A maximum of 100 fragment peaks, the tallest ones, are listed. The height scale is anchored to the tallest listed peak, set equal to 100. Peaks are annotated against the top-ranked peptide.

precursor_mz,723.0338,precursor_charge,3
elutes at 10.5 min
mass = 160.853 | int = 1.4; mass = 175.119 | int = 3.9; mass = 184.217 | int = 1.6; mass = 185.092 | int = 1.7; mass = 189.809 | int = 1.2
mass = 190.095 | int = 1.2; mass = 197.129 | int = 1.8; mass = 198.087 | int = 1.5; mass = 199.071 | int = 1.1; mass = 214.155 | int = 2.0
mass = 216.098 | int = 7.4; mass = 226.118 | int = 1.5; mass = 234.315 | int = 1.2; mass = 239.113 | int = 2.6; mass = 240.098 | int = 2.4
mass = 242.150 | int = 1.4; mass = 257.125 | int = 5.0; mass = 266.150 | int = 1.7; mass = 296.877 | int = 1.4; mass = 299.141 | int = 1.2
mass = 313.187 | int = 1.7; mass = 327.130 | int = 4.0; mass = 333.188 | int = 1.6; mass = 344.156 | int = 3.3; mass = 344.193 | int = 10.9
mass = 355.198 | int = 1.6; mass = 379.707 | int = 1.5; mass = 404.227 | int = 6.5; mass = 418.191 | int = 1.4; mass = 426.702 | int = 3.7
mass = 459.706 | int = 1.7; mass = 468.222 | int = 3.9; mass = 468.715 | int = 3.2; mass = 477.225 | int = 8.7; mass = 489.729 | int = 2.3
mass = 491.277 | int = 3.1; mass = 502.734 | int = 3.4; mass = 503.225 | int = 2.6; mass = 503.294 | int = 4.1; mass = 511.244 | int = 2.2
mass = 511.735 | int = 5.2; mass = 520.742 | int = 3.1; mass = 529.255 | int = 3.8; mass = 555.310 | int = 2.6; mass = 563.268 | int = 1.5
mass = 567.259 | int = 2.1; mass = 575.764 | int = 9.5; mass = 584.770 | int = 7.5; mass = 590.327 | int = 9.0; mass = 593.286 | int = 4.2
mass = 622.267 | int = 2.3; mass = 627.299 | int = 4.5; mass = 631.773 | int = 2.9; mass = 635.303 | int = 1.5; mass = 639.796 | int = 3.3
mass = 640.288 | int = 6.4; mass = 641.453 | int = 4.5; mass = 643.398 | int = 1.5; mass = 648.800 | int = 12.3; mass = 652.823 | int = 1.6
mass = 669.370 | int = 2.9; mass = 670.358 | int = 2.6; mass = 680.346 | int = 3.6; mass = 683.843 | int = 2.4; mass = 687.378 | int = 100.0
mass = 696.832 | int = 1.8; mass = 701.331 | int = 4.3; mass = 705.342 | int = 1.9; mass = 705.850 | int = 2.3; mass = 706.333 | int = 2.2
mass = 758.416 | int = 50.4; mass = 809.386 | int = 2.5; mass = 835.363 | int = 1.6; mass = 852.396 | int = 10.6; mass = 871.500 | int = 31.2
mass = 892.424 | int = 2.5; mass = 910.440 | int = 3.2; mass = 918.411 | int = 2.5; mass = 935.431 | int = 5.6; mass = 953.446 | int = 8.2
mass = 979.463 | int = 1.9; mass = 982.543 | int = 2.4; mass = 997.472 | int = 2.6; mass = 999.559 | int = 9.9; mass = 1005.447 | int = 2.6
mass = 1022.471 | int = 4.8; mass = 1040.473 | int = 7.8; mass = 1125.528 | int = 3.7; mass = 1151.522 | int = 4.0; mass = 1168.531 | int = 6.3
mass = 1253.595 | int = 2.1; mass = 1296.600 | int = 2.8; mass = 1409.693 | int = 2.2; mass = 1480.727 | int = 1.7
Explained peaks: {"175.119": "y1", "333.188": "y3", "404.227": "y4", "503.294": "y5", "590.327": "y6", "687.378": "y7", "344.193": "y7++", "758.416": "y8", "379.707": "y8++", "871.500": "y9", "999.559": "y10", "852.396": "b7", "426.702": "b7++", "953.446": "b8", "477.225": "b8++", "1040.473": "b9", "520.742": "b9++", "1168.531": "b10", "584.770": "b10++", "1296.600": "b11", "648.800": "b11++", "705.342": "b12++", "1480.727": "b13", "669.370": "y7-H2O", "670.358": "y7-NH3", "491.277": "y10-H2O++", "555.310": "y11-H2O++", "226.118": "b2-NH3", "239.113": "b4-NH3++", "706.333": "b6-NH3", "835.363": "b7-NH3", "418.191": "b7-NH3++", "935.431": "b8-H2O", "468.222": "b8-H2O++", "468.715": "b8-NH3++", "1022.471": "b9-H2O", "511.735": "b9-H2O++", "575.764": "b10-H2O++", "639.796": "b11-H2O++", "640.288": "b11-NH3++", "696.832": "b12-NH3++", "185.092": "int PS", "198.087": "int SQ-H2O", "214.155": "int QL-CO", "216.098": "int SQ", "242.150": "int QL", "257.125": "int QQ", "313.187": "int QLA", "344.156": "int SQQ", "355.198": "int APSV", "705.850": "b12++ isotope"}
Proposed peptide: K[Carbamyl]ANHTQETSQQLAPSVASAR
ID confidence: tentative
Could also be: [Carbamyl]-KANHTQETSQQLAPSVASAR [tentative]
From protein: PDZ and LIM domain 5 (PDLIM5, A0A8P0SF54); Position in protein: 316-335; Organism: Canis lupus

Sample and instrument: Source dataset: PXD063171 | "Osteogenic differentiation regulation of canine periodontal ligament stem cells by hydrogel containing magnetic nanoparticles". The biological source of the sample is Canis lupus lupus. Sample conditions: material: periodontal ligament stem cells. The protease used was trypsin. Instrument | Q Exactive.